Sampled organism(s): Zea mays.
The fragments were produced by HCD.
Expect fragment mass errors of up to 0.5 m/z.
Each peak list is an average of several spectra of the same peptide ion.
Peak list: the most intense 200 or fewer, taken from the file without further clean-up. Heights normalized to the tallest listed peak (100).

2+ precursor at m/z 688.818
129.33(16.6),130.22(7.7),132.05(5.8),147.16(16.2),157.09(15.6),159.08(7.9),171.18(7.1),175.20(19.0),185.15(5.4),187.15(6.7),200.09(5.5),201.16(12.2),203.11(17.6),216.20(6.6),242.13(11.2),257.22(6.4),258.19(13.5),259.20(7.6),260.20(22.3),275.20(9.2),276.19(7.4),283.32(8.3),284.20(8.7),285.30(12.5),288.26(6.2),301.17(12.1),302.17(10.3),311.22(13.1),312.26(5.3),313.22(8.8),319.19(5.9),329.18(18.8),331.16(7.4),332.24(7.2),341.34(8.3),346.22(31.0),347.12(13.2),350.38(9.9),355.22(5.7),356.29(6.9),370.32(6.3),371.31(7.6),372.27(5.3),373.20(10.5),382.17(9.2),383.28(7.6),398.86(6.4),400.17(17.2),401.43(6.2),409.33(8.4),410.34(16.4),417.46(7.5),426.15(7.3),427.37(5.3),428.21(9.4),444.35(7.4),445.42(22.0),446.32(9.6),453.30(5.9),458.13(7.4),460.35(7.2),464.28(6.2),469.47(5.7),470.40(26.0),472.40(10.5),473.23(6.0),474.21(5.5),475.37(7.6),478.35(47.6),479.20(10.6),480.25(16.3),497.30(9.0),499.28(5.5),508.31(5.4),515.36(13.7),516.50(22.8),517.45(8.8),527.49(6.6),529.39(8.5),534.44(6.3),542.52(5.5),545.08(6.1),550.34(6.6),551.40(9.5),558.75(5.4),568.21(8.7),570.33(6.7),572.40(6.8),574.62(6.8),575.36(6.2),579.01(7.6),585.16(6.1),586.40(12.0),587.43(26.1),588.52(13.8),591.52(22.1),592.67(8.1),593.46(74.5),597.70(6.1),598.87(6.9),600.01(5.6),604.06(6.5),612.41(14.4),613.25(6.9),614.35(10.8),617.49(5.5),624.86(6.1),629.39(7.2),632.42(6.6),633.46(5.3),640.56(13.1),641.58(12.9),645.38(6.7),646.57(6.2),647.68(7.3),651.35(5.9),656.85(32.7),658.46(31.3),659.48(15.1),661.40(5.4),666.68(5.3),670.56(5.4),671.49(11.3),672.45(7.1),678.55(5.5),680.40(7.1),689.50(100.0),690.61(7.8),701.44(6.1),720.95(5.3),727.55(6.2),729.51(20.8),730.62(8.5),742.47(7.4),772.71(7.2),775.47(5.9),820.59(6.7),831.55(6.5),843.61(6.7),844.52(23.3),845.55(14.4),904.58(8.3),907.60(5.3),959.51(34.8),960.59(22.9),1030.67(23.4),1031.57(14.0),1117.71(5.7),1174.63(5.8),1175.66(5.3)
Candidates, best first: {"SDGSADDAAAAVAQK": "99%"}
Formula: C54H89N17O25
Monoisotopic mass: 1375.6216 Da
Share of listed intensity explained: 29%
Bond coverage: 13 of 14
Peaks accounted for: y1 147.16, y2 275.20, y3 346.22, y4 445.42, y5 516.50, y6 587.43, y7 658.46, y8 729.51, y9 844.52, y10 959.51, y11 1030.67, y12 1117.71, y13 1174.63, b2 203.11, b3 260.20, y2-H2O 257.22, y2-NH3 258.19, y5-NH3 499.28, b2-H2O 185.15, b3-H2O 242.13, b4-H2O 329.18, b5-H2O 400.17, a2 175.20, a4 319.19, y5 isotope 517.45, y7 isotope 659.48, y8 isotope 730.62, y9 isotope 845.55, y10 isotope 960.59, y13 isotope 1175.66